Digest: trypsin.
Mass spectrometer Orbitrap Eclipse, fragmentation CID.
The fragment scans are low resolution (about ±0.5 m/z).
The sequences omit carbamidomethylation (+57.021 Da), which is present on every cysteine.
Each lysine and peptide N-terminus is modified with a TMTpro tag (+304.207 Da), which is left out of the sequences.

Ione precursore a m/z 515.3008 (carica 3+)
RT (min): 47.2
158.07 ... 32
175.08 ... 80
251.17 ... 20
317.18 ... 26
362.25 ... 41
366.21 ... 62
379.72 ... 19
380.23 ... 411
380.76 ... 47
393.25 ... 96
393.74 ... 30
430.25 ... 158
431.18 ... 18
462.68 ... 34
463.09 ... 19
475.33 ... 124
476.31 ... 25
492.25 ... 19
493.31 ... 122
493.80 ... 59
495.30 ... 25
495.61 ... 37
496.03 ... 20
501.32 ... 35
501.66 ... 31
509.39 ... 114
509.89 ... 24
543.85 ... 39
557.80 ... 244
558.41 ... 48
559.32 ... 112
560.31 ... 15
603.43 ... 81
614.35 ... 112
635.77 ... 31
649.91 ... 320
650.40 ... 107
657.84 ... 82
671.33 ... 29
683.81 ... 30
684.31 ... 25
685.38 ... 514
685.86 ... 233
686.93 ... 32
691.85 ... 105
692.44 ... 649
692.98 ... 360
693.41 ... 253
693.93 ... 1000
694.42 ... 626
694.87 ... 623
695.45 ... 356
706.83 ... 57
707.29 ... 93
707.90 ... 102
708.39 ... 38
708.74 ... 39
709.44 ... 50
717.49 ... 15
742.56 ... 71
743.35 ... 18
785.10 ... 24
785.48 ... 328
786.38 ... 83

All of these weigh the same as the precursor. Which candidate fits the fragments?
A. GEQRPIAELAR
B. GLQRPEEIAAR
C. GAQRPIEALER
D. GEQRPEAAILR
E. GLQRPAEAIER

It is B, GLQRPEEIAAR. Ion types: b and y; matched: 7 for A, 15 for B, 6 for C, 6 for D and 8 for E.

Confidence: firm
Identified fragments: 158.07 y1-NH3, 175.08 y1, 317.18 y3, 362.25 b1, 380.23 b4^2, 393.25 y7^2, 430.25 y4, 431.18 y4 isotope, 475.33 b2, 476.31 b2 isotope, 493.31 b6^2, 509.39 parent-H2O^3, 557.80 b7^2, 559.32 y5, 560.31 y5 isotope, 603.43 b3, 614.35 b8^2, 649.91 b9^2, 685.38 b10^2, 785.48 y7, 786.38 y7 isotope